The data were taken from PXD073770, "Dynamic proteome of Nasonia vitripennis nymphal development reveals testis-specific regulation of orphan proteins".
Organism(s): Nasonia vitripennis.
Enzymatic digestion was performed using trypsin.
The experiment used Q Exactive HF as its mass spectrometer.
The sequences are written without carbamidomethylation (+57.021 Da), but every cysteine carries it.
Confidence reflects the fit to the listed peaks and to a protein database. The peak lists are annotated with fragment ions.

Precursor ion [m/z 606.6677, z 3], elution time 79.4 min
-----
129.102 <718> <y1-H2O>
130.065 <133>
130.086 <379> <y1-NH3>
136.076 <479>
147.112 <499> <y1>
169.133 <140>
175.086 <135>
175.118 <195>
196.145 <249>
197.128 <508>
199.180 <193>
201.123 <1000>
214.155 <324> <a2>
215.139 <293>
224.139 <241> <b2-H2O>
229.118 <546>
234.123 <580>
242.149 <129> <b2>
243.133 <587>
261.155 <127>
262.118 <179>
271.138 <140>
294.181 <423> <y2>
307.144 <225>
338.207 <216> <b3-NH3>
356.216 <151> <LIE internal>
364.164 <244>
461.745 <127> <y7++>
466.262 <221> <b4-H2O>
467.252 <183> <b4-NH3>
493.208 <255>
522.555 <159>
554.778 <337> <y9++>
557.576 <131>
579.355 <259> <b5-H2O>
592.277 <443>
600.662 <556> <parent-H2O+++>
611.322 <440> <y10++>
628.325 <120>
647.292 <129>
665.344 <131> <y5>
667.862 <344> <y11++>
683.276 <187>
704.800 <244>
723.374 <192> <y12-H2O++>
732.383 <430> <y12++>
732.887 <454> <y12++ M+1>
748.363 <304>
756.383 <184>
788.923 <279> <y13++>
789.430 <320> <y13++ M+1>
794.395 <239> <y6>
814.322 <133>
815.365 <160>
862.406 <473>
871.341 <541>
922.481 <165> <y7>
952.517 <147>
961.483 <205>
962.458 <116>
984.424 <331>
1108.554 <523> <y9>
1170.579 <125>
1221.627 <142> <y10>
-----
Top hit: QLIELIGEKEEEIFK
Conf.: 0.99
Modifications: none
Molecular formula: C83H136N18O27
Theoretical neutral mass: 1816.9822 Da
Precursor error: -0.5 ppm
Matched intensity: 45%
Backbone bonds with an ion: 10 of 14
Protein's organism: Nasonia vitripennis
Order taken from the database: Q1-L2, G7-E8, E11-I13
Probably mixed in: LDVGTAAQVVNGVVEGCK [z=3] - b2 229.118, y2 307.144, y3 364.164, y4 493.208, y5 592.277, b7 628.325, y7 748.363, b8 756.383, y8 862.406